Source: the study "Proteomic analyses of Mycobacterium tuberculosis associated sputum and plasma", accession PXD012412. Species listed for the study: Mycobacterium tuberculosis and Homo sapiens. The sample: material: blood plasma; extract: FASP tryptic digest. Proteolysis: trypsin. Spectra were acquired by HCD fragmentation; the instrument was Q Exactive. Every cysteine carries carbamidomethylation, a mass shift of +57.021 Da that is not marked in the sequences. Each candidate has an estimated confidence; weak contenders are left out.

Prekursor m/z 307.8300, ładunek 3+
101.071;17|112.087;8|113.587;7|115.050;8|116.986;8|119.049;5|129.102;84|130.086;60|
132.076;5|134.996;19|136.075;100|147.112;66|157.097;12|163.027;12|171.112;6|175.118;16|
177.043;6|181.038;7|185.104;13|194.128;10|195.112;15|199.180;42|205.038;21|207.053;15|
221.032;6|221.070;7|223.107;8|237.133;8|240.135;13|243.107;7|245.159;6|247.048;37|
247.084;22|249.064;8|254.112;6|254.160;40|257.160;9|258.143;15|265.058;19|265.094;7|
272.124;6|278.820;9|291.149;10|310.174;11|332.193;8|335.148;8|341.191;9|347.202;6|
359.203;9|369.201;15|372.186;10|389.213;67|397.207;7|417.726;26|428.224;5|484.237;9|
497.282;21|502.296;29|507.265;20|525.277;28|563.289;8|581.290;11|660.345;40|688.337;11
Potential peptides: {"SPRPSSYK": "very high, 99%"}
Modified residues: none
Chemical formula: C40H64N12O13
Calculated monoisotopic mass: 920.4716 Da
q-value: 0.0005
Source protein: Plasminogen (PLG, P00747)
Labelled peaks:
y1+	147.112
y2+	310.174
y3+	397.207
y4+	484.237
y5+	581.290
y5++	291.149
y6++	369.201
y7++	417.726
y7+++	278.820
b3+	341.191
b5+	525.277
y1-H2O+	129.102
y1-NH3+	130.086
b5-H2O+	507.265
a2+	157.097
a5+	497.282
int PSS-H2O	254.112
int PSS	272.124
int RPSS	428.224
int PRPSSY	688.337
R-NH3 immonium	112.087
Y immonium	136.075